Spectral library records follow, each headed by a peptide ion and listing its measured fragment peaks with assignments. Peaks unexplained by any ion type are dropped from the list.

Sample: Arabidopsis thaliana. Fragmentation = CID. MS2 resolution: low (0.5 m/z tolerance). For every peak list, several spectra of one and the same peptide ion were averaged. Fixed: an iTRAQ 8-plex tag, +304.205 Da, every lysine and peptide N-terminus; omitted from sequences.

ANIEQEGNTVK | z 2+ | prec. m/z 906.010
651.40|0.27 "y3"
732.53|0.90 "b4"
733.56|0.17 "b4 isotope"
822.58|0.83 "y5"
860.54|0.49 "b5"
989.61|1.00 "b6"
990.67|0.29 "b6 isotope"
1046.59|0.18 "b7"
1079.61|0.21 "y7"
1243.69|0.31 "b9-18"
1342.78|0.63 "b10-18"
1343.84|0.47 "b10-18 isotope"
1360.79|0.97 "b10"
Assignment confidence: confident, 99%